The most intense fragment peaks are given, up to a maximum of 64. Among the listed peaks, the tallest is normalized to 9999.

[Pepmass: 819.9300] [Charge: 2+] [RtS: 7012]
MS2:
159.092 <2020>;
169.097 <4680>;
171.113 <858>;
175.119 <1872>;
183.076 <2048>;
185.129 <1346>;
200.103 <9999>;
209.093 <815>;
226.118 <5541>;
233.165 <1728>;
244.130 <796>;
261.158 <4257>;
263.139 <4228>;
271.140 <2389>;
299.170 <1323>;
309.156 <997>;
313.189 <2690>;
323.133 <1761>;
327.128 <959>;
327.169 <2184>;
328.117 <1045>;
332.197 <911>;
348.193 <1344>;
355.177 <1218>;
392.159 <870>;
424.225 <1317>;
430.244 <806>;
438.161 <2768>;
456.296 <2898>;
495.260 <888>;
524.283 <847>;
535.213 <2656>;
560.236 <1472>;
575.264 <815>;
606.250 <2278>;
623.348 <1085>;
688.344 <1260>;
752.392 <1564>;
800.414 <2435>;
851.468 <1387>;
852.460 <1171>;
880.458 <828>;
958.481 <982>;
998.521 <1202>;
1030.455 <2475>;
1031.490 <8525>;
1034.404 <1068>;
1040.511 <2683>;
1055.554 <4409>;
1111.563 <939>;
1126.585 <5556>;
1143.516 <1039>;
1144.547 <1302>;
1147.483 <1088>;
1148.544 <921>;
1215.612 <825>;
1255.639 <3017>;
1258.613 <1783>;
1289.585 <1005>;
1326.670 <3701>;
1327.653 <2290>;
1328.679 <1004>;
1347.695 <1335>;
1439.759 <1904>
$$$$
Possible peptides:
#1 AQLAEAGFVEVFTTR (0.99)
Modified residues: none
Molecular formula: C74H115N19O23
Theoretical neutral mass: 1637.8413 Da
Cleavages seen: 11 of 14
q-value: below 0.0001
Protein match: Release factor glutamine methyltransferase (prmC, Q1LIF1)
Protein positions: 281-295
Protein's organism: Cupriavidus metallidurans
Neutral mass: 1637.845 Da
Stretches of unproven order: A1-Q2, F12-T14
Interpreted peaks:
y1: 175.119
b2-17: 183.076
b2: 200.103
b3: 313.189
internal VFT: 348.193
b5-18: 495.260
y4: 524.283
y5: 623.348
y6: 752.392
y7: 851.468
y8: 998.521
y9: 1055.554
y10: 1126.585
y11: 1255.639
y12: 1326.670
y13: 1439.759

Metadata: Sample source (organism): Cupriavidus metallidurans CH34. Conditions of this sample: medium: Tris-buffered mineral salt medium with sodium gluconate. The digesting enzyme was trypsin. Fragmentation was carried out by HCD, with Orbitrap Exploris 480 as the instrument.